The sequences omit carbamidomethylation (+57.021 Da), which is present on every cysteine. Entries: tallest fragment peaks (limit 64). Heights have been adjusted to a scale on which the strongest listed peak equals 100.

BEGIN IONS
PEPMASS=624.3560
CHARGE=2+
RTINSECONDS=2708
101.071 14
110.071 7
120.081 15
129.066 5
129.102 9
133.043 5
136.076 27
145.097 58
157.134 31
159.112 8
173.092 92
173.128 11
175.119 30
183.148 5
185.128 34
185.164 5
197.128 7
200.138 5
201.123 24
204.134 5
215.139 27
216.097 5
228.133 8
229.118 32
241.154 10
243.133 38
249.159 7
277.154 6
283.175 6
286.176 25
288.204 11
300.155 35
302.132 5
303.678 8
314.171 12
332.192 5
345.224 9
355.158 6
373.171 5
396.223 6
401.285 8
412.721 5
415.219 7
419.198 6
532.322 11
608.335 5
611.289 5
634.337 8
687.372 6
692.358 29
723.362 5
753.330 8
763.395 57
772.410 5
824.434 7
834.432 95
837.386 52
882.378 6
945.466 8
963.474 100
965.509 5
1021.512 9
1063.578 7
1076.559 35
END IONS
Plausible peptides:
  ALVGALDYLQGK	0.75
Precursor neutral mass: 1246.697 Da
Matched peaks:
  204.134 y2
  332.192 y3
  608.335 y5
  723.362 y6
  1063.578 y10
  185.128 b2
  129.102 y1-H2O
  157.134 a2
  101.071 immonium Q
  136.076 immonium Y
Likely also present: TAIEAACMLLR, charge 2, m/z 624.83; its peaks: b2 173.092, y1 175.119, b3 286.176, y2 288.204, y3 401.285, b4 415.219, y4 532.322, y5 692.358, y6 763.395, y7 834.432, y8 963.474, y9 1076.559

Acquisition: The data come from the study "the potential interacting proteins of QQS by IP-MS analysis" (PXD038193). The sample under study is from Arabidopsis thaliana. Recorded for this sample: material: anthers; time: flower stage 12-15; genotype: QQS overexpression (35S:QQS-Flag); extract: anti-FLAG immunoprecipitation. Proteins were subjected to digestion with trypsin. The measurements used LTQ as the mass spectrometer and HCD for fragmentation.